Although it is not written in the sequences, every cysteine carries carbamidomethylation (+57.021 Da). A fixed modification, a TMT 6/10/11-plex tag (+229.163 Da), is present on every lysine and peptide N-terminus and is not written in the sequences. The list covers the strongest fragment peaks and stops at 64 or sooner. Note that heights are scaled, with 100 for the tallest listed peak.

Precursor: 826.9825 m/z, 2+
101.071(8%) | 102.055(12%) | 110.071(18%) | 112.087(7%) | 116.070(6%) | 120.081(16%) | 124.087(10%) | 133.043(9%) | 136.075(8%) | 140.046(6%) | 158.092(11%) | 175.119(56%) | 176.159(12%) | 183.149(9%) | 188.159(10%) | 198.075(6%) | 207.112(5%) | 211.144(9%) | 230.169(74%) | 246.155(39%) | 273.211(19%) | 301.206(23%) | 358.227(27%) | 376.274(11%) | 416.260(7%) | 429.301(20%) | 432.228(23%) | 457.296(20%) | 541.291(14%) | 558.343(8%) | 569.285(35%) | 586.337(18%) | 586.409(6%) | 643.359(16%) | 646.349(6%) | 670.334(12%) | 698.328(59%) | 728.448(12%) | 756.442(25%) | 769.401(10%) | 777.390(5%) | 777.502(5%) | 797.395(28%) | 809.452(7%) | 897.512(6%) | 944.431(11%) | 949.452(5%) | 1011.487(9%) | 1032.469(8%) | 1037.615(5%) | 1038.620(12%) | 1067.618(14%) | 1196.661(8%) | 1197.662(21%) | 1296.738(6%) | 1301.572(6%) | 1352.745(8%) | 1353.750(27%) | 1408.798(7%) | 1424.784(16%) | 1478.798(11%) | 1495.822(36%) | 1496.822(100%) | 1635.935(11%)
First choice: AGVEGLAPILQEAR
Match probability: 0.99
Elemental formula: C70[13C]4H126N19[15N]O22; Share of listed intensity explained: 41%; Observed mass: 1651.950 Da; Stretches of unproven order: A7-I9, L10-E12
Fragment assignments: tag ion (230.169); y1 (175.119); y2 (246.155); b2 (358.227); b6 (756.442); b1 (301.206); a3 (429.301); b3 (457.296); a1 (273.211); b4 (586.337); b5 (643.359); y10 (1067.618); imm. E (102.055); a6 (728.448); y1-NH3 (158.092); y13 (1352.745); a4 (558.343); imm. Q (101.071); y11 (1196.661); imm. R-NH3 (112.087); y7-NH3 (809.452); y8 (897.512); b9 (1037.615)

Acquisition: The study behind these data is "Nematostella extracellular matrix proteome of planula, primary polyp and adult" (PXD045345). The sample was obtained from Nematostella vectensis. Sample conditions: material: decellularized mesoglea (extracellular matrix). Digestion was done with trypsin. Instrument | Q Exactive.